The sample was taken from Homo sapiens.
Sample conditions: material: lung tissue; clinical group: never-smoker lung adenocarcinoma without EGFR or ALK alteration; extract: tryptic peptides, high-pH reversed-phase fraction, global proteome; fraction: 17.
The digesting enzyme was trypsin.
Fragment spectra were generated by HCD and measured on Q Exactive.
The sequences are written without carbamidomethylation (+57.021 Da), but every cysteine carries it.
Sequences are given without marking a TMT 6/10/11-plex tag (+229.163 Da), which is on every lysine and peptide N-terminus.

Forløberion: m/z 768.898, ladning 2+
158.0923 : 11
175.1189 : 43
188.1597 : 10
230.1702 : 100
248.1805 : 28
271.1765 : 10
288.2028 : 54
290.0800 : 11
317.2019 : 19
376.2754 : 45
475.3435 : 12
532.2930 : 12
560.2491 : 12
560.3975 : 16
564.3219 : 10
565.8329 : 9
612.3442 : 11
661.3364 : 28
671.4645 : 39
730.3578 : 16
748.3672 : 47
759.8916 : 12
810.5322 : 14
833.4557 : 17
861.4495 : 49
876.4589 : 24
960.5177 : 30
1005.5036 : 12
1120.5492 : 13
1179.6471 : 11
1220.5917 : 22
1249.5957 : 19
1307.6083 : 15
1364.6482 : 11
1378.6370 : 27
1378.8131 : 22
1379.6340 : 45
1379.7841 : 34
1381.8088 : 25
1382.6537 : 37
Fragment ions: intact tag = 230.1702, y2+ = 288.2028, b6+ = 861.4495, b5+ = 748.3672, y1+ = 175.1189, b7+ = 960.5177, b4+ = 661.3364, y7+ = 876.4589, y10+ = 1220.5917, b1+ = 317.2019, b9+ = 1249.5957, a6+ = 833.4557, b5-H2O+ = 730.3578, b8+ = 1120.5492, precursor-H2O++ = 759.8916, b3+ = 532.2930, y4-NH3+ = 560.2491, y8+ = 1005.5036, internal CE = 290.0800, y1-NH3+ = 158.0923, y2-NH3+ = 271.1765
Sequence: SSQESIVCELR (0.99)
Mods: only the fixed ones
Monoisotopic mass: 1535.7816 Da
Backbone bonds with an ion: 9 of 10
Source protein: CDKN2A-interacting protein (CDKN2AIP, Q9NXV6)
Protein positions: 496-506